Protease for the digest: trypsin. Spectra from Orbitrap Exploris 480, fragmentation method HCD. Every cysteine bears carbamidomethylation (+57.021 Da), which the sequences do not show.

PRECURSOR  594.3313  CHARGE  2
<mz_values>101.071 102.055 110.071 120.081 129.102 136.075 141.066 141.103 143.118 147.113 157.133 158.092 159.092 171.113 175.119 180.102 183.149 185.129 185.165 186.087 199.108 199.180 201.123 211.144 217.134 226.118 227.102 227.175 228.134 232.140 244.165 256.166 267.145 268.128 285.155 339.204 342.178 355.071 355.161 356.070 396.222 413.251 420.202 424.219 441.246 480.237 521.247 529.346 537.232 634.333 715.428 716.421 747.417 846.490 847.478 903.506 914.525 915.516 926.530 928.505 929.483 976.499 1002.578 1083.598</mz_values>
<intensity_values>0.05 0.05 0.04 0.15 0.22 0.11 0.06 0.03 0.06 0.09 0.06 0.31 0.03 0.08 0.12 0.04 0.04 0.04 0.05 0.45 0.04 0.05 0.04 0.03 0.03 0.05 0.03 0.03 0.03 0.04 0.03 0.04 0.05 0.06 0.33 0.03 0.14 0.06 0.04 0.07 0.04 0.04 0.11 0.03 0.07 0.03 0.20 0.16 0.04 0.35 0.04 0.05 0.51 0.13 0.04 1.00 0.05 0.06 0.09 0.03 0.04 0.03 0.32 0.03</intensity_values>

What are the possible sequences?
NAVGVILTGMGR
Confidence: very high
Runners-up: nothing close

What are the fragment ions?
143.118 is internal AV-CO | 158.092 is a2 | 171.113 is internal AV | 175.119 is y1 | 186.087 is b2 | 199.180 is internal IL-CO | 227.175 is internal IL | 228.134 is internal AVG | 232.140 is y2 | 256.166 is internal VGV | 267.145 is b3-H2O | 268.128 is b3-NH3 | 285.155 is b3 | 342.178 is b4 | 413.251 is a5 | 420.202 is y4 | 424.219 is b5-NH3 | 441.246 is b5 | 521.247 is y5 | 634.333 is y6 | 747.417 is y7 | 846.490 is y8 | 903.506 is y9 | 1002.578 is y10

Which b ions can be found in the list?
b2, b3, b4 and b5.